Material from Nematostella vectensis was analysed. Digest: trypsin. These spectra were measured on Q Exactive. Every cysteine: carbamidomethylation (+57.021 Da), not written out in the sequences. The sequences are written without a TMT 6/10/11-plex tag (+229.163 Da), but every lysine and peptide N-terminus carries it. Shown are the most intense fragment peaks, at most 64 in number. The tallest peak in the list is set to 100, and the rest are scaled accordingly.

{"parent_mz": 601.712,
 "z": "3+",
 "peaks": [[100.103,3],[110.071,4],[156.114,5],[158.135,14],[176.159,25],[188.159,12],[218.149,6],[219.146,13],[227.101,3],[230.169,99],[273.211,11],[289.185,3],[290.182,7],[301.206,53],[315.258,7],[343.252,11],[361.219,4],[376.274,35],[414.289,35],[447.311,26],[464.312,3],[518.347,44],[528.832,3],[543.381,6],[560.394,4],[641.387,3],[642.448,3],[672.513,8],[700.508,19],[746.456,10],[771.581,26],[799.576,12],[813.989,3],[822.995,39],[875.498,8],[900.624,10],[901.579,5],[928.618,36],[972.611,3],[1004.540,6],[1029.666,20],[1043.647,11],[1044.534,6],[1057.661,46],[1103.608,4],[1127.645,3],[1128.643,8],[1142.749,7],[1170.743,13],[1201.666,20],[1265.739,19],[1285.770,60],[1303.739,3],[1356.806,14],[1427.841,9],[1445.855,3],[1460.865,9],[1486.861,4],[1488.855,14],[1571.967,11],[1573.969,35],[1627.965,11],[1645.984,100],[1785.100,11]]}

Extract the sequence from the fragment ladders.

For the precursor at m/z 601.712 in charge state 3+, the neutral mass is 1802.114 Da.

y series, C-terminal residue first, counted from water plus a proton (19.018):
y1 376.274: +357.256 = K(+229.16)
y2 447.311: +71.037 = A
y3 518.347: +71.036 = A
y5 746.456: +228.109 = perhaps D + L/I, or E + V, or M + P (order unknown)
y6 875.498: +129.042 = E
y7 1004.540: +129.042 = E
y8 1103.608: +99.068 = V
y9 1460.865: +357.257 = K(+229.16)
From the last y ion to the intact peptide (MH+): 342.26 = L/I with the terminal +229.16

Starting from a proton (1.007), the b series reads from the N-terminus:
b1 343.252: +342.245 = L/I with the terminal +229.16
b2 700.508: +357.256 = K(+229.16)
b3 799.576: +99.068 = V
b4 928.618: +129.042 = E
b5 1057.661: +129.043 = E
b6 1170.743: +113.082 = L/I
b7 1285.770: +115.027 = D
b8 1356.806: +71.036 = A
b9 1427.841: +71.035 = A
Last b -> MH+ - H2O (whole peptide): 357.27 = K(+229.16)

The matching sequence is LKVEELDAAK, which has a calculated mass of 1802.112 Da. Telling L from I takes more than these masses.

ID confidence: 0.99
Peak labels: 230.169 whole tag, 1285.770 b7, 1057.661 b5, 518.347 y3, 928.618 b4, 376.274 y1, 447.311 y2, 771.581 a3, 1029.666 a5, 700.508 b2, 1356.806 b8, 1170.743 b6, 799.576 b3, 343.252 b1, 900.624 a4, 746.456 y5, 1427.841 b9, 1460.865 y9, 672.513 a2, 875.498 y6, 1142.749 a6, 315.258 a1, 1004.540 y7, 1103.608 y8